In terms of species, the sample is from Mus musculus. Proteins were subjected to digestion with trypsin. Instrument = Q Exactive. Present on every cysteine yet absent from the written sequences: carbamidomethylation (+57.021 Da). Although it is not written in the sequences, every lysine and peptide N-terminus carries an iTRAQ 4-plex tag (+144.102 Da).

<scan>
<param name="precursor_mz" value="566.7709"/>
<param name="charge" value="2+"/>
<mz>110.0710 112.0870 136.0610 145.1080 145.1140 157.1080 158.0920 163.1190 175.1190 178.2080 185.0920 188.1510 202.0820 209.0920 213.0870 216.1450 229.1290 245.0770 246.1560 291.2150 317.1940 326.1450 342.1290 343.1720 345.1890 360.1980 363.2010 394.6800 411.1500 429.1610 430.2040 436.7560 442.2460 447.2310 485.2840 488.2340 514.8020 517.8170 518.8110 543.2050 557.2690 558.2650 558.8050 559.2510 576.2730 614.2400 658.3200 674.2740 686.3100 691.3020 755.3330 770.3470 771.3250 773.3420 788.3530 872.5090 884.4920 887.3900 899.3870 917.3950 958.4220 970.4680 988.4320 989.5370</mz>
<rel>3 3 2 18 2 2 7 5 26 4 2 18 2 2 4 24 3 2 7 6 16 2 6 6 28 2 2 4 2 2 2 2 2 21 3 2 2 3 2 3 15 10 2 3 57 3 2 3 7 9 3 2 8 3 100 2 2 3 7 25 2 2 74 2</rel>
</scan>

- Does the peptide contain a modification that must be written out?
  Nope.

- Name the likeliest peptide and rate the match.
  AEPDESNAR, probability 99%

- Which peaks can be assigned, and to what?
  - 112.09: immonium R-17
- 145.11: tag ion
- 157.11: y1-18
- 158.09: y1-17
- 175.12: y1
- 185.09: int. PD-28
- 188.15: a1
- 202.08: int. SN
- 213.09: int. PD
- 216.15: b1
- 229.13: y2-17
- 245.08: int. DE
- 246.16: y2
- 317.19: a2
- 342.13: int. EPD
- 343.17: y3-17
- 345.19: b2
- 360.20: y3
- 394.68: y7^2
- 429.16: int. PDES
- 430.20: y4-17
- 442.25: b3
- 447.23: y4
- 543.21: int. PDESN
- 557.27: b4
- 559.25: y5-17
- 576.27: y5
- 614.24: int. PDESNA
- 658.32: a5
- 674.27: y6-17
- 686.31: b5
- 691.30: y6
- 755.33: b6-18
- 770.35: y7-18
- 771.33: y7-17
- 773.34: b6
- 788.35: y7
- 887.39: b7
- 899.39: y8-18
- 917.40: y8
- 958.42: b8

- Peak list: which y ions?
  y1, y2, y3, y4, y5, y6, y7 and y8.

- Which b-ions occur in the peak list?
  b1, b2, b3, b4, b5, b6, b7 and b8.

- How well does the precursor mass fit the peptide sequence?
  The calculated value is m/z 566.7712, and the resulting error is -0.5 ppm.